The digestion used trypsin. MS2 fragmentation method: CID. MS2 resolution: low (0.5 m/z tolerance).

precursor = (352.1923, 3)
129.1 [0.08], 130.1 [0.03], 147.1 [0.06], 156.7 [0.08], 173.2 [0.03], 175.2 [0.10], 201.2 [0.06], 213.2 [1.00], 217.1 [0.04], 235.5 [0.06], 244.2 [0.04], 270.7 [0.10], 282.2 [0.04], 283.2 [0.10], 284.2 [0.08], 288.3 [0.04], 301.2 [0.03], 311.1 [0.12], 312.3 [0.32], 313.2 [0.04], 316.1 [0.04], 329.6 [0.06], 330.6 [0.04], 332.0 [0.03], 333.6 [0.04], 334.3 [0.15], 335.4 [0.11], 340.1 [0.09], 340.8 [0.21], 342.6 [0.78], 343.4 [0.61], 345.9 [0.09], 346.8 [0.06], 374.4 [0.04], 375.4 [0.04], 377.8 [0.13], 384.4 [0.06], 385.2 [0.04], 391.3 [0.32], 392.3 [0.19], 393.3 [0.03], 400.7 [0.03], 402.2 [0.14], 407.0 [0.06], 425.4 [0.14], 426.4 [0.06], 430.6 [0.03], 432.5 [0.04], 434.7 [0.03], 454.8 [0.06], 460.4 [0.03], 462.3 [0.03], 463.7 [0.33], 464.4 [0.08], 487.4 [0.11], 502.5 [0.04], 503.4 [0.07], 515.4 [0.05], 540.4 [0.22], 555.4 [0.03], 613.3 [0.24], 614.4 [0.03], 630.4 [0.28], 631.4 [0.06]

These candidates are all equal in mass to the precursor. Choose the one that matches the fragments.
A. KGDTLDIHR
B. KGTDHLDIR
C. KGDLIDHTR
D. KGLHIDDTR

A - KGDTLDIHR. Looking at matched b and y ions, we get 15 for A, 6 for B, 4 for C and 3 for D.

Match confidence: 99%
Interpreted peaks:
y1: 175.2
y2: 312.3
y2^2+: 156.7
y3: 425.4
y3^2+: 213.2
y4: 540.4
y4^2+: 270.7
y6^2+: 377.8
y8^2+: 463.7
b3: 301.2
b4: 402.2
b5: 515.4
b6: 630.4
b3-18: 283.2
b6-17: 613.3
y3 13C: 426.4
b6-17 13C: 614.4
b6 13C: 631.4